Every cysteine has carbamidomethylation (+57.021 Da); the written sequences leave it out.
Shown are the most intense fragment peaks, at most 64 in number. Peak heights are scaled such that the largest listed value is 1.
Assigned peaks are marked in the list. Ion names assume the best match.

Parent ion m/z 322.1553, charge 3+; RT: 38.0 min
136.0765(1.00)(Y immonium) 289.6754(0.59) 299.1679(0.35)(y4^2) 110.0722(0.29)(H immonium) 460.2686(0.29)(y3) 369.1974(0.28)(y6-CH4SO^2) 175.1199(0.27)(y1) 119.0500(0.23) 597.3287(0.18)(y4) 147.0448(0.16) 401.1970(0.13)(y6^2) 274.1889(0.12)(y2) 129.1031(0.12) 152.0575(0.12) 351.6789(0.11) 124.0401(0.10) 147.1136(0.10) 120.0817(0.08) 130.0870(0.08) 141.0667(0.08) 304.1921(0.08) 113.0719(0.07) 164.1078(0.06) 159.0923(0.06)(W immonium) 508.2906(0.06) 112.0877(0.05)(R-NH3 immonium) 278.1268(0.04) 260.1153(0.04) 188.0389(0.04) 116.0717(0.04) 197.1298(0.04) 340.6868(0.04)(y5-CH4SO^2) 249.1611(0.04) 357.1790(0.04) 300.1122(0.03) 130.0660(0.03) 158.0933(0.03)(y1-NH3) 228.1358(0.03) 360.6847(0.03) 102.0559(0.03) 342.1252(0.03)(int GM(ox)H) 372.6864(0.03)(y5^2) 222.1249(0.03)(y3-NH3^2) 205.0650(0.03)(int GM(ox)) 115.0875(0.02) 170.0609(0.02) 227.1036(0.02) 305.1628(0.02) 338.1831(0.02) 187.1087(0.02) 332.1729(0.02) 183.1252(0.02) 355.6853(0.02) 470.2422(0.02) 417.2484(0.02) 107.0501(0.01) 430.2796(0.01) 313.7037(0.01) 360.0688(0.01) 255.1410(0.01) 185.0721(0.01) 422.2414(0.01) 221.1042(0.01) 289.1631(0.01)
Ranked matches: {"YGM(ox)HWVR": 0.99}
Formula: C44H61N13O10S
Calculated monoisotopic mass: 963.4385 Da
Error: +5.8 ppm
Intensity explained: 53%
Neutral mass: 963.444 Da
Order not shown by the fragments: none

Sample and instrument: The biological material was derived from Homo sapiens. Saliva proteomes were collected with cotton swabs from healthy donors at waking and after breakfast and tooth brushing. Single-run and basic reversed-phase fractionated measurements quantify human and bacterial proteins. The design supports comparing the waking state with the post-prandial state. Recorded for this sample: material: saliva; clinical group: healthy; fraction: 5. Fragmented using HCD.